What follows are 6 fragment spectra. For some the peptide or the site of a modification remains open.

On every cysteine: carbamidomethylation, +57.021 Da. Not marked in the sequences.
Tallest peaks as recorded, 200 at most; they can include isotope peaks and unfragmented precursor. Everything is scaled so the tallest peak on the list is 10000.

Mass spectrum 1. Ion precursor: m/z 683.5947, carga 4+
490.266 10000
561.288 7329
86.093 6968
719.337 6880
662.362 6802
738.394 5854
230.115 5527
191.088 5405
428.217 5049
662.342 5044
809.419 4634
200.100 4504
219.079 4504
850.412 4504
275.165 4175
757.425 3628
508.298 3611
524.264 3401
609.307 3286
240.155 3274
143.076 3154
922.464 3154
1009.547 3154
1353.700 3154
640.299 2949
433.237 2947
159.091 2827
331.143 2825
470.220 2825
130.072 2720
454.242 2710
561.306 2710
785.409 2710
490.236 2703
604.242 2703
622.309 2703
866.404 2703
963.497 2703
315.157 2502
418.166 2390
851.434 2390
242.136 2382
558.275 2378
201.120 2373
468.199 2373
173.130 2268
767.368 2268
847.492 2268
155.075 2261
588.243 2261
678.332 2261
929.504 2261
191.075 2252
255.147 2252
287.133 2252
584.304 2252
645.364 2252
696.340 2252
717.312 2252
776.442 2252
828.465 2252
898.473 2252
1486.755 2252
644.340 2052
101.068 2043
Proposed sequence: SMAQWLSTLPIHNFSATALTAGGTGAK - tentative, 60%
Fragment ions:
86.09: immonium L/I
159.09: immonium W
191.09: a2
201.12: y2-NH3
219.08: b2
230.12: internal TAG
275.17: y3
287.13: internal TAGG
331.14: internal MAQ
418.17: b4
433.24: y5
490.27: y6
561.31: y7
604.24: b5
644.34: y8-H2O
662.34: y8
696.34: internal PIHNFS
757.43: y9-H2O
828.47: y10-H2O
929.50: y11-H2O
1486.76: y16-NH3

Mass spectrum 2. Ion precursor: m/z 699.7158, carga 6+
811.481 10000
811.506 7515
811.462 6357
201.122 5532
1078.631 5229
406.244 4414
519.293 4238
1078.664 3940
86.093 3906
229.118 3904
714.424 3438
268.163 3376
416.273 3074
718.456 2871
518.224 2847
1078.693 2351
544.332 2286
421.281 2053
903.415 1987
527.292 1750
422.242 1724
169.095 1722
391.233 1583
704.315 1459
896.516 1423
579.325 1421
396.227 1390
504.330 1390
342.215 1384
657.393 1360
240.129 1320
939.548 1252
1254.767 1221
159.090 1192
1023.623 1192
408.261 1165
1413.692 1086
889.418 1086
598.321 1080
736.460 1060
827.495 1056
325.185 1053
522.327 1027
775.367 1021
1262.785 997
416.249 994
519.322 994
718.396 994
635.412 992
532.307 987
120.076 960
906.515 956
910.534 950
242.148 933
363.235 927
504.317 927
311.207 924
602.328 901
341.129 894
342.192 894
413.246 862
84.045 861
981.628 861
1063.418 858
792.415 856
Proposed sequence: DILATTPPPVQPPILTITCPTFGDWAQLAPAVPGLQGALR - tentative, 60%
Fragment ions:
84.05: immonium Q-NH3
159.09: immonium W
201.12: a2
229.12: b2
242.15: internal GAL
325.19: internal PVQ
342.22: y3-NH3
391.23: internal PPPV
396.23: internal PGLQ
406.24: y8++
413.25: b4
421.28: internal PPIL
422.24: internal PPVQ
518.22: internal PTFGD
519.29: internal PPPVQ
522.33: internal PPILT
527.29: y5-NH3
635.41: internal PPILTI
657.39: y6
714.42: y7
811.48: y8
910.53: y9
1078.63: y11

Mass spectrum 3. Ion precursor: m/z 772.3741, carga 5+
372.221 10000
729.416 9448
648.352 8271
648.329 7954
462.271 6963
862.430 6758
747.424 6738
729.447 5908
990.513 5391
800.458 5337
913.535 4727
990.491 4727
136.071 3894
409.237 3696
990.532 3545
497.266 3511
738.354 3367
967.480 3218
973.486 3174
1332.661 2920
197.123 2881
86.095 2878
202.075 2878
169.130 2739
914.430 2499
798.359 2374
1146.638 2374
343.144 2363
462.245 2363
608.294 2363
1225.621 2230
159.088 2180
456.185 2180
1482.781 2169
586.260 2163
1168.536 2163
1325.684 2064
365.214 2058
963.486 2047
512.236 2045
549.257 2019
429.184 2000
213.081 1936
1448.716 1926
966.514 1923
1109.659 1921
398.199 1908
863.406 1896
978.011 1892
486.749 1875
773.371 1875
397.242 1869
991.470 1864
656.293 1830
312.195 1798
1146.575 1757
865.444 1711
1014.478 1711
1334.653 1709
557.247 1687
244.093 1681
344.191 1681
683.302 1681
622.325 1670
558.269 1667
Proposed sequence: SNGLGPVMSGNTAYPVISCPPLTPDWGVQDVWSSLR - tentative, 60%
Fragment ions:
86.10: immonium L/I
312.20: internal PLT
397.24: internal PVIS
456.19: internal PDWG
462.27: y4
486.75: y8-H2O++
608.29: b7-NH3
648.35: y5
729.42: y6-H2O
738.35: b8-H2O
747.42: y6
862.43: y7
973.49: y8-NH3
990.49: y8
1014.48: b11
1146.58: y10
1168.54: b13-H2O
1332.66: y11

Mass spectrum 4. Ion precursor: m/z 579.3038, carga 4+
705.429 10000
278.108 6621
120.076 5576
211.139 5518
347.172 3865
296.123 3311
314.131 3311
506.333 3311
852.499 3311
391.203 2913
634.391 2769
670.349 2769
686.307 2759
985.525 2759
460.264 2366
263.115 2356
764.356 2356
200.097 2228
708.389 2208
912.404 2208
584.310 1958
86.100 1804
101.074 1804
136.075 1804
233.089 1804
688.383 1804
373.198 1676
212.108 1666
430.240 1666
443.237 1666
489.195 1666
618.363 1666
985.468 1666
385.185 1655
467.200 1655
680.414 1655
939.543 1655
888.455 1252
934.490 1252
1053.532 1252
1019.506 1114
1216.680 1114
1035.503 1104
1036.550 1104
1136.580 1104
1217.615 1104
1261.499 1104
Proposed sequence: YNLPESAPLIYNSFAQFLVK - fairly confident, 90%
PTMs: none
Precursor error: -8.0 ppm
Bonds covered: 5 of 19
Fragment ions:
136.08: immonium Y
347.17: internal FAQ
391.20: b3
506.33: y4
634.39: y5
686.31: b6-H2O
705.43: y6
852.50: y7
1036.55: y9-NH3

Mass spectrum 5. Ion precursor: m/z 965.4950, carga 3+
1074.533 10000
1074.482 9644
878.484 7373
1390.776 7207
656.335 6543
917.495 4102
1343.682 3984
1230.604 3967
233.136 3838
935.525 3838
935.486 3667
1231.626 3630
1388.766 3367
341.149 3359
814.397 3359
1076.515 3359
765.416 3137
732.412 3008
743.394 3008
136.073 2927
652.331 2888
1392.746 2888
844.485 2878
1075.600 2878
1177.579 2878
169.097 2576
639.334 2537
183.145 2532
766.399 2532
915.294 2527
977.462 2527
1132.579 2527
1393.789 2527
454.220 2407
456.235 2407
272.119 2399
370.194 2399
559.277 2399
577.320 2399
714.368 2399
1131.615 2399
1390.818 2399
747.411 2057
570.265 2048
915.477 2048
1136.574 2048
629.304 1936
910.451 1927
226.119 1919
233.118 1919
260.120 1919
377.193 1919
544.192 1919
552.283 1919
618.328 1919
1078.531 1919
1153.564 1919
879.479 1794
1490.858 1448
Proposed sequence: TPLPNEILGPVEQYLGVPYASPPTGER - fairly confident, 90%
PTMs: none
Precursor error: -7.9 ppm
Bonds covered: 13 of 26
Fragment ions:
136.07: immonium Y
559.28: y5
652.33: b6
656.34: y6
747.41: b7-H2O
765.42: b7
814.40: y8
878.48: b8
917.50: b9-H2O
935.53: b9
977.46: y9
1074.53: y10
1131.62: b11
1177.58: y22-H2O++
1230.60: y12
1343.68: y13
1388.77: b13

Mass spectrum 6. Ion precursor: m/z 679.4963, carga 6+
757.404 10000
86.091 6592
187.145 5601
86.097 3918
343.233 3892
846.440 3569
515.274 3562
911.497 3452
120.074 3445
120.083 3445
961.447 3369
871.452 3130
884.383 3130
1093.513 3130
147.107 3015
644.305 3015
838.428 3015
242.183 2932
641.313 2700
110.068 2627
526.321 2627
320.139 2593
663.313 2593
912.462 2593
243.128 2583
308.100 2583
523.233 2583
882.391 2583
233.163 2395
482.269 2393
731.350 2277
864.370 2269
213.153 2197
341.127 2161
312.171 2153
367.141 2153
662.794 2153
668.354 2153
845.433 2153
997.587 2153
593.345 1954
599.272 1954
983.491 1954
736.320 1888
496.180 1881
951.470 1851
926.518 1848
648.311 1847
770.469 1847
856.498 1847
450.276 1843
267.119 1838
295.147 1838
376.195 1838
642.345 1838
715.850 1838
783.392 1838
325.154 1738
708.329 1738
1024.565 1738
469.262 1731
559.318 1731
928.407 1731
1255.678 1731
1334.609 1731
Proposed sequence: HAEGQLSFIQHSLINPEIFCFADYPCHTVATDILK - tentative, 60%
Fragment ions:
86.10: immonium L/I
120.08: immonium F
187.15: y3++
320.14: b3-H2O
523.23: b5
715.85: b13-H2O++
838.43: b15++
951.47: b17++
983.49: b9
997.59: y9

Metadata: Organism: Homo sapiens. The proteins were cleaved with trypsin. Acquisition instrument: TripleTOF 5600.